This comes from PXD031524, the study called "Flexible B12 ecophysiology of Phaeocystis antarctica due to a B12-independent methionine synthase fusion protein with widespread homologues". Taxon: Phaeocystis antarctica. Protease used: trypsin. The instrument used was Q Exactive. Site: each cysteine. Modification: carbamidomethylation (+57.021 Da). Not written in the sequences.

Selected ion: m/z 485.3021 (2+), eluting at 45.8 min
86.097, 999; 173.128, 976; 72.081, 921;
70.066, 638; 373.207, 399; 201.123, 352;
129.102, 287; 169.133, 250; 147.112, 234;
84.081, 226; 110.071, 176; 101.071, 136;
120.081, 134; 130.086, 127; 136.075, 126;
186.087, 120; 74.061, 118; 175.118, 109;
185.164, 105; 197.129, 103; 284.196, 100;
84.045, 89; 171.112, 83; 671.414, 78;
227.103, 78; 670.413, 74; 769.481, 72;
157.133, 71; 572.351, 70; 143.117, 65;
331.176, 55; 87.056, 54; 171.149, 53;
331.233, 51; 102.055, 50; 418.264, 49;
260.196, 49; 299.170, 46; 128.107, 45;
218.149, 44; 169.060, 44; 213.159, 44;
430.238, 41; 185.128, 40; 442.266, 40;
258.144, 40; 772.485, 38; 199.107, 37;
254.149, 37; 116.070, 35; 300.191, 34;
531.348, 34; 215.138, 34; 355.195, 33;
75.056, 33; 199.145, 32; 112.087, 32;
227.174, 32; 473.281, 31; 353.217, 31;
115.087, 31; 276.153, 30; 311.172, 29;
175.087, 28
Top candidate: TVVAILPEK
Match probability: 99%
Mods: none
Molecular formula: C45H80N10O13
Calculated monoisotopic mass: 968.5906 Da
Explained intensity: 73%
From protein: Aminopeptidase N-like N-terminal domain-containing protein (PANT1444_LOCUS581, A0A7S0DWZ7)
Residues: 35-43
Organism: Phaeocystis antarctica
Order not fixed by the main ion series: T1-V2, A4-L6
Annotation: imm(L/I) = 86.097, a(2) = 173.128, imm(V) = 72.081, imm(P) = 70.066, y(3) = 373.207, b(2) = 201.123, y(1)-18 = 129.102, y(1) = 147.112, imm(K-17) = 84.081, y(1)-17 = 130.086, a(1) = 74.061, int VAI = 284.196, imm(E-18) = 84.045, int VA = 171.112, int PE = 227.103, y(6) = 670.413, y(7) = 769.481, int AI-28 = 157.133, int VA-28 = 143.117, int VV-28 = 171.149, imm(E) = 102.055, int AI = 185.128, y(2)-18 = 258.144, int PE-28 = 199.107, b(3) = 300.191, y(3)-18 = 355.195, int VV = 199.145, int IL = 227.174, b(4)-18 = 353.217, y(2) = 276.153